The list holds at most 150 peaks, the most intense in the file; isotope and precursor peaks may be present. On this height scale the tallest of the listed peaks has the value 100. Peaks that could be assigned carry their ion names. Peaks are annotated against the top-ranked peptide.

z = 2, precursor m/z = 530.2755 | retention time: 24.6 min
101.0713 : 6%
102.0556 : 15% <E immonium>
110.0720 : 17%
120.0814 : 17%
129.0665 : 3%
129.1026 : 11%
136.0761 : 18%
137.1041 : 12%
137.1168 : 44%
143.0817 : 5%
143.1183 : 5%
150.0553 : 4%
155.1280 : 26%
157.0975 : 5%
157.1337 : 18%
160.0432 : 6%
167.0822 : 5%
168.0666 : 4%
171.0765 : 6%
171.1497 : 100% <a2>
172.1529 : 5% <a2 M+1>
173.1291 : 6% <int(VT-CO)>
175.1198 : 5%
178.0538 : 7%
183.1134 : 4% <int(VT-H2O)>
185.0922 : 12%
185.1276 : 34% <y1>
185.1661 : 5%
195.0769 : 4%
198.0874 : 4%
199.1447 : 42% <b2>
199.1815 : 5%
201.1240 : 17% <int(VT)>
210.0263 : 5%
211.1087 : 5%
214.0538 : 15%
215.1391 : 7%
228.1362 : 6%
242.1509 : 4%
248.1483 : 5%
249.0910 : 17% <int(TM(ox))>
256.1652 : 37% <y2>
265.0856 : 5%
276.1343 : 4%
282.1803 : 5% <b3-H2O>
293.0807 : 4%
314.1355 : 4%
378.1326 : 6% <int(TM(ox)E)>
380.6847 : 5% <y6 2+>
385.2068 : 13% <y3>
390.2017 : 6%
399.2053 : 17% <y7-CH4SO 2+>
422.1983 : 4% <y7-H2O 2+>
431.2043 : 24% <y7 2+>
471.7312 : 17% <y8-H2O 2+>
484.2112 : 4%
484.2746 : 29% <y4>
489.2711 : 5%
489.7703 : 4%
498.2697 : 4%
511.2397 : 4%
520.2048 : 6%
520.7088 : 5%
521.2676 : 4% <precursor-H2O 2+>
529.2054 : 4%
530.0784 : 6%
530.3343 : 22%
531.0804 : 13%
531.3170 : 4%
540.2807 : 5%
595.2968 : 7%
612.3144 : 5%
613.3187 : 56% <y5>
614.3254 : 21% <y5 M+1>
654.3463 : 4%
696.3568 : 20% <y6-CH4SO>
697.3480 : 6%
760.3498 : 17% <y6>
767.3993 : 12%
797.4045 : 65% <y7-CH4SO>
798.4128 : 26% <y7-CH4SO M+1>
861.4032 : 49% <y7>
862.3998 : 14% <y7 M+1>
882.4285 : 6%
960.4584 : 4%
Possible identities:
  VVTM(ox)EVEAR(+10) (firm)
Formula: C37[13C]6H76N8[15N]4O16S
Mass error: +5.5 ppm
Matched intensity: 59%
Cleavages seen: 7 of 8
Protein: Copine-1 (CPNE1, Q99829)
Neutral mass: 1058.536 Da

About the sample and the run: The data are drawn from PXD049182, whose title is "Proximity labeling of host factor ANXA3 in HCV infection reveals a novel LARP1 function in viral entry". Recorded for this sample: organism: Homo sapiens; hepatitis C virus; strain: Huh7.5; material: cell lysate streptavidin pull-down; extract: biotinylated proteins, streptavidin enrichment, in-gel trypsin digest. The peptides result from digestion with trypsin. Spectra were recorded on Q Exactive using HCD fragmentation.